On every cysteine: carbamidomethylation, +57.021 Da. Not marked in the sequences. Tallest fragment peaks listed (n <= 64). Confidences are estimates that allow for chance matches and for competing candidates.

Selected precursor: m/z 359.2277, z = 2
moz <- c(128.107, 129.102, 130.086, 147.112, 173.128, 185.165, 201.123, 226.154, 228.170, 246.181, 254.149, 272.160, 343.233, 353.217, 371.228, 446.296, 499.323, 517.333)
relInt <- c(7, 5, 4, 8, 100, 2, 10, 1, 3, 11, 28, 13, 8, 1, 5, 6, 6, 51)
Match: SIASLVK
Estimated confidence: high
Elemental formula: C32H60N8O10; Monoisotopic mass: 716.4432 Da; Matched intensity: 93%; Bonds covered: 4 of 6; From protein: REST corepressor 1 (RCOR1, Q9UKL0); Species: Homo sapiens; Observed mass: 716.441 Da
Peak labels: 173.13 a2 | 517.33 y5 | 254.15 b3-H2O | 272.16 b3 | 246.18 y2 | 201.12 b2 | 147.11 y1 | 446.30 y4 | 499.32 y5-H2O | 371.23 ASLV internal | 129.10 y1-H2O | 130.09 y1-NH3 | 228.17 y2-H2O

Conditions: Organism of origin: Homo sapiens. Protein cleavage by trypsin. The method of fragmentation was HCD.